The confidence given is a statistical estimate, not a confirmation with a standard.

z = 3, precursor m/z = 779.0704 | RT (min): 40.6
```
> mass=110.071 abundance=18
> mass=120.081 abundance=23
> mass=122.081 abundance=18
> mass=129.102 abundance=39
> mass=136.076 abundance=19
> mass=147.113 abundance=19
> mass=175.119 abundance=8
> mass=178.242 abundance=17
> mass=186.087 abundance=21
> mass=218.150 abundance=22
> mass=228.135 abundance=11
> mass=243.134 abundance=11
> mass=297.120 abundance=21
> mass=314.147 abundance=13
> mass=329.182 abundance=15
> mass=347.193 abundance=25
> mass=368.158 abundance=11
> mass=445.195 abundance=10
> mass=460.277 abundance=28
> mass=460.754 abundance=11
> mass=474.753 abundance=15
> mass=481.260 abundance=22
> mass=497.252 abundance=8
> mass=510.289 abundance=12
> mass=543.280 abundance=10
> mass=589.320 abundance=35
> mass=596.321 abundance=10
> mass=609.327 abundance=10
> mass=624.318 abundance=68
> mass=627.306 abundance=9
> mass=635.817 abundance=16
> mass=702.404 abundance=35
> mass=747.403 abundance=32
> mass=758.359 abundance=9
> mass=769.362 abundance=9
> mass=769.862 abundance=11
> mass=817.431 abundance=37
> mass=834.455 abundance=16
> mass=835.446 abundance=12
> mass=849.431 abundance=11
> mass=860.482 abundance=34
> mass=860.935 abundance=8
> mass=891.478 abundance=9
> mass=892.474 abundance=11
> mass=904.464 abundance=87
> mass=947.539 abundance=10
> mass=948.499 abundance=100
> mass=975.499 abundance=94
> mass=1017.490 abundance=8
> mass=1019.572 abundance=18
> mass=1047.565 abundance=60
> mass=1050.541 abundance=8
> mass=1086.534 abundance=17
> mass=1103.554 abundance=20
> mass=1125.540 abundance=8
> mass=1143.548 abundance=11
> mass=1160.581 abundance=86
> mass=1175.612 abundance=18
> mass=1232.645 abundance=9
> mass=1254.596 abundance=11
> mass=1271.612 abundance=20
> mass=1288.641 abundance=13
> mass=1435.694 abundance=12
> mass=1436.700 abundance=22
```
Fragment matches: no assignments
Rank 1: unknown
Observed mass: 2334.189 Da

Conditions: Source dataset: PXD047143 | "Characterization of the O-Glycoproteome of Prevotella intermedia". The sample comes from Prevotella intermedia ATCC 25611 = DSM 20706. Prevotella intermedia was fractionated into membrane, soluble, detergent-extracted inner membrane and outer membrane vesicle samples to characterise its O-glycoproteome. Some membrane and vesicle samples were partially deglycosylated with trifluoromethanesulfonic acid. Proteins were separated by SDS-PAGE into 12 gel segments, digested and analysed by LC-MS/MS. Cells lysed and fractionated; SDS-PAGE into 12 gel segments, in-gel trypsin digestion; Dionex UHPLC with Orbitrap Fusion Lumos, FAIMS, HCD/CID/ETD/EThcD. The proteins underwent trypsin digestion. Data were collected with HCD fragmentation on Orbitrap Fusion Lumos.